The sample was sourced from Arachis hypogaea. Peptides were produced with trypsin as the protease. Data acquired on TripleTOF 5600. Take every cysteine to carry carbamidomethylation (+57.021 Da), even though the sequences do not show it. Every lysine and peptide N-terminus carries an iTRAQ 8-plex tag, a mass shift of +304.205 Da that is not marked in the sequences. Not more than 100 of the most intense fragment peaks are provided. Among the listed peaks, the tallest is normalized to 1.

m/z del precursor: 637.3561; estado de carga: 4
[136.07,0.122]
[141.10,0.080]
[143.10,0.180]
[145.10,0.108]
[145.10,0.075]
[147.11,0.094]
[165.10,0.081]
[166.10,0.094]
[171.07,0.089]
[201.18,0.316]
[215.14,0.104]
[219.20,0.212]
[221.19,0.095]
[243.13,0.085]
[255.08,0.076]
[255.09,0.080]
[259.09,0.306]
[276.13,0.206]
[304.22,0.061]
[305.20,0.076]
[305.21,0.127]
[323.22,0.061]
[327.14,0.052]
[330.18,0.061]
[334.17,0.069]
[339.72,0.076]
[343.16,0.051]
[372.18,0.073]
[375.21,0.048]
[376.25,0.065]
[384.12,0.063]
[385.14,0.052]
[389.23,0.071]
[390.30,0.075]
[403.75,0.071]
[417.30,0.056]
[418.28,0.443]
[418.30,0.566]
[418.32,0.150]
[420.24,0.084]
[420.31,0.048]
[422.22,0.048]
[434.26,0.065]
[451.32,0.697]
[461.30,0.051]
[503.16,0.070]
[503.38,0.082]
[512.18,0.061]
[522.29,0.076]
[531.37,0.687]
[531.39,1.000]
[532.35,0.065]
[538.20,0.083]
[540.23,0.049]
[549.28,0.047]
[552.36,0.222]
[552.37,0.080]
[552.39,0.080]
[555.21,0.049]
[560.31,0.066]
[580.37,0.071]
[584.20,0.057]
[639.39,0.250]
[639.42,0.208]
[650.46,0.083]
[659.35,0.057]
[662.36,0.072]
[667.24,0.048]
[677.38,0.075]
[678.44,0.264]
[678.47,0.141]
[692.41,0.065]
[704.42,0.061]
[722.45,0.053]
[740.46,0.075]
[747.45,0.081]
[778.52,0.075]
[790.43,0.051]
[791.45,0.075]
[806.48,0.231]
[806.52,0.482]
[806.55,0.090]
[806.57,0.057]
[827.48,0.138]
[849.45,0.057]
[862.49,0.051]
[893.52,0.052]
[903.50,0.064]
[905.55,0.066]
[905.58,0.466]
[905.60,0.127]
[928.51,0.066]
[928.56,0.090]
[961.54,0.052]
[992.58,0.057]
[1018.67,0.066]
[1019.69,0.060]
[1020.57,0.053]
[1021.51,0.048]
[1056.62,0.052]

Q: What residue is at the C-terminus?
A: Residue: lysine (K).

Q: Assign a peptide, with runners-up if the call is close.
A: LIFQVIENNDGATSTSTK
Probability: 99%

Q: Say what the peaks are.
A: {"tag ion": 305.21, "a1": 390.30, "b1": 418.30, "y1": 451.32, "a2": 503.38, "b2": 531.39, "y2": 552.37, "y3": 639.39, "a3": 650.46, "b3": 678.44, "a4": 778.52, "b4": 806.52, "y5": 827.48, "b5": 905.58, "y6": 928.51, "b6": 1018.67}